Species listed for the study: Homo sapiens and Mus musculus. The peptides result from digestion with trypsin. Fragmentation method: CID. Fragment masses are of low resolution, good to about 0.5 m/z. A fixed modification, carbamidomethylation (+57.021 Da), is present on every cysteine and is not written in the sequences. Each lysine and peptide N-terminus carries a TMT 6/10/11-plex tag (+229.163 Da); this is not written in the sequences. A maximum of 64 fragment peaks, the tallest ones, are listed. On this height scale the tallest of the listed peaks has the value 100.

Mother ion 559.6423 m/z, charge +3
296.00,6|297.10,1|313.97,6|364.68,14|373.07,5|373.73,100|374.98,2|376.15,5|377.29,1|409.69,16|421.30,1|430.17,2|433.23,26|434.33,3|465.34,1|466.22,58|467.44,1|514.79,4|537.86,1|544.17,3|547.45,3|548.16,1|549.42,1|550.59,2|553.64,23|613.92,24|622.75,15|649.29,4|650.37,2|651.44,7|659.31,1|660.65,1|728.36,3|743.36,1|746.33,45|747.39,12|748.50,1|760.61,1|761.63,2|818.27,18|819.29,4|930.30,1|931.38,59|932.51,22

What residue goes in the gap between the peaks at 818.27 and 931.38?
That is a gap of 113.11, so it matches leucine or isoleucine (L/I) (residue mass 113.08).

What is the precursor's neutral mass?
By the relation M = (m/z − 1.00728) × 3, M is 1675.905 Da.

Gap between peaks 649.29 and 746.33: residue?
Here the gap is 97.04, a match for proline (P) with its residue mass of 97.05.

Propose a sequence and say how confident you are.
- TEASEALPSEGK [firm, 99%]

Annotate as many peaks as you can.
m/z 376.15: y1
m/z 433.23: y2
m/z 649.29: y4
m/z 746.33: y5
m/z 373.73: y5++
m/z 430.17: y6++
m/z 818.27: b6
m/z 409.69: b6++
m/z 931.38: b7
m/z 514.79: b8++
m/z 622.75: b10++
m/z 651.44: b11++
m/z 544.17: y3-H2O
m/z 728.36: y5-H2O
m/z 613.92: b10-H2O++
m/z 466.22: b7++ or y7++
m/z 553.64: parent-H2O+++
m/z 377.29: y1 13C
m/z 434.33: y2 13C
m/z 650.37: y4 13C
m/z 747.39: y5 13C
m/z 819.29: b6 13C
m/z 932.51: b7 13C